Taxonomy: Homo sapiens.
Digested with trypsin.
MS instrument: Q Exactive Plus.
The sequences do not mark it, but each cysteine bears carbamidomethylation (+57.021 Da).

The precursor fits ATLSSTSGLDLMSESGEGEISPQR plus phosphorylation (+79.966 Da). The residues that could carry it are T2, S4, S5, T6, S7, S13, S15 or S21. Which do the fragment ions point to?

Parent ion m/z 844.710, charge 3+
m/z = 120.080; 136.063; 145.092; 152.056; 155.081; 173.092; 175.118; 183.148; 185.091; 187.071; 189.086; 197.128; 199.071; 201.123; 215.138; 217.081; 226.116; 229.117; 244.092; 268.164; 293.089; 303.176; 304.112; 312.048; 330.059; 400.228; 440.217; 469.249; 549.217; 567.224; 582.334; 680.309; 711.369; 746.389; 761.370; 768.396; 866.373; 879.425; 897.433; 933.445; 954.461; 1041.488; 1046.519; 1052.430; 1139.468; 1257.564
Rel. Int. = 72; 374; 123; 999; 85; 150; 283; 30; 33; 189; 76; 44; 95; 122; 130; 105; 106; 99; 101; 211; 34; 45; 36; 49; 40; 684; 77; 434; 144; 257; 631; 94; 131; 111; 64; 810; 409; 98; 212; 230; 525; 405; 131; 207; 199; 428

The fragment evidence, y4 at 567.224, y7 at 866.373 and y9 at 1052.430, agrees with S21 but not with S15. A modification at S21 accounts for y4 at 567.224, y7 at 866.373 and y9 at 1052.430, whereas one at S13 does not. The evidence from y4 at 567.224, y7 at 866.373 and b10 at 933.445 fits S21 and not S7. The site of modification is S21; the peptide is ATLSSTSGLDLMSESGEGEIS[+79.9663]PQR.

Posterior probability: 99%
Peaks accounted for:
- y7-H3PO4, 768.40
- y3, 400.23
- y5-H3PO4, 582.33
- y9-H3PO4, 954.46
- y4-H3PO4, 469.25
- y12-H3PO4, 1257.56
- y7, 866.37
- y10-H3PO4, 1041.49
- y1, 175.12
- y4, 567.22
- b10, 933.45
- y8-H3PO4, 897.43
- b3-H2O, 268.16
- y9, 1052.43
- y10, 1139.47
- internal-GE, 187.07
- b2, 173.09
- y4-H2O, 549.22
- y6-H3PO4, 711.37
- internal-TL, 215.14
- internal-LS, 201.12
- internal-PQ, 226.12
- internal-SE, 217.08
- internal-GEG, 244.09
- internal-LD, 229.12
- internal-SE-H2O, 199.07
- y5, 680.31
- b2-H2O, 155.08
- internal-ST, 189.09
- y2, 303.18
- internal-TL-H2O, 197.13
- internal-SES, 304.11